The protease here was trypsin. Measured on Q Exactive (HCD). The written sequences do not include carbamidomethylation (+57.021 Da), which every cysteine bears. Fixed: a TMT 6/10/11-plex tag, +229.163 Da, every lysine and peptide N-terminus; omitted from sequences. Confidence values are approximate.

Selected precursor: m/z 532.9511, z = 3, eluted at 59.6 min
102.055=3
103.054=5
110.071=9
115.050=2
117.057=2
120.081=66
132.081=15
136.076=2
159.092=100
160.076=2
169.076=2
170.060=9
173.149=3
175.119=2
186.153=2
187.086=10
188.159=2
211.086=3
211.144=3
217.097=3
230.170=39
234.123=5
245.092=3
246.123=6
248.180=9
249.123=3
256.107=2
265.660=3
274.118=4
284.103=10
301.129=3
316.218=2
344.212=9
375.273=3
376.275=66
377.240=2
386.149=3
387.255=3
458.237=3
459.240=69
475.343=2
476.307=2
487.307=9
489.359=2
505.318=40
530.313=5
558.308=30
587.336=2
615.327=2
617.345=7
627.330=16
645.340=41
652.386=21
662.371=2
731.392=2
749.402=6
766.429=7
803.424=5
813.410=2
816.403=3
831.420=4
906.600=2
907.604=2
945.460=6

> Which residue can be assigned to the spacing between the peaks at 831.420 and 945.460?
The difference is 114.040, which corresponds to asparagine (N), residue mass 114.043.

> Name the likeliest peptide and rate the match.
NDVSWNFEK
How sure: near certain

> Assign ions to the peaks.
376.275 → y(1)
505.318 → y(2)
652.386 → y(3)
766.429 → y(4)
344.212 → b(1)
459.240 → b(2)
558.308 → b(3)
645.340 → b(4)
831.420 → b(5)
945.460 → b(6)
487.307 → y(2)-H2O
749.402 → y(4)-NH3
813.410 → b(5)-H2O
316.218 → a(1)
530.313 → a(3)
617.345 → a(4)
803.424 → a(5)
246.123 → internal SW-CO
256.107 → internal SW-H2O
274.118 → internal SW
301.129 → internal WN
102.055 → imm(E)
120.081 → imm(F)
159.092 → imm(W)
230.170 → whole tag

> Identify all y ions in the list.
y1, y2, y3 and y4.

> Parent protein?
Glutathione peroxidase (GPX1, A0A669DEL6), residues 149 to 157; number of other genes with the same peptide: 3.

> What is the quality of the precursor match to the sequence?
Calculated m/z: 532.9523; error: -2.2 ppm.

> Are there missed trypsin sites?
Zero.